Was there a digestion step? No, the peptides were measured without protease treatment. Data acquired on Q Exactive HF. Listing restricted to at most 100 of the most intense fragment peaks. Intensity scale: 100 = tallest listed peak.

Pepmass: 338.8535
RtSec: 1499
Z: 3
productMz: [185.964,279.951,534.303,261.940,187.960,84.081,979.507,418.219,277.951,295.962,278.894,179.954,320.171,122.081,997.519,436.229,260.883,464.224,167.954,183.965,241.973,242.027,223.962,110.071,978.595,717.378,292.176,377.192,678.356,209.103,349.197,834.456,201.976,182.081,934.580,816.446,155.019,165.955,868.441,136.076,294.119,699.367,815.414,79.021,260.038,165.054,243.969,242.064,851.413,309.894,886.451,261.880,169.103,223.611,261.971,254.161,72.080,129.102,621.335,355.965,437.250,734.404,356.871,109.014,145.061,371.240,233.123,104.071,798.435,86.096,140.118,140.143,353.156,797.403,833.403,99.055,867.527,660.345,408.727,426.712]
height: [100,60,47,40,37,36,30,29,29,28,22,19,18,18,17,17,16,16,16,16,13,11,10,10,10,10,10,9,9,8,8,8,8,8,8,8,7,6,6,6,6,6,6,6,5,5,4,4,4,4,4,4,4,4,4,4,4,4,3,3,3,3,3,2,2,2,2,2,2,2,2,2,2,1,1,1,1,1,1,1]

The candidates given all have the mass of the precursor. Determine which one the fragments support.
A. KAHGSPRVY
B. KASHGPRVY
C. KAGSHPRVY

Choose A, KAHGSPRVY. The b and y ion matches total 9 for A, 6 for B and 6 for C.

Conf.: near certain
Labelled peaks: 72.080 = imm. V | 84.081 = imm. K-NH3 | 110.071 = imm. H | 136.076 = imm. Y | 169.103 = b3++ | 182.081 = y1 | 320.171 = b3-NH3 | 377.192 = b4-NH3 | 408.727 = b8-NH3++ | 437.250 = y3 | 464.224 = b5-NH3 | 534.303 = y4 | 621.335 = y5 | 660.345 = y6-H2O | 678.356 = y6 | 717.378 = b7-NH3 | 734.404 = b7 | 797.403 = y7-H2O | 815.414 = y7 | 816.446 = b8-NH3 | 868.441 = y8-H2O | 886.451 = y8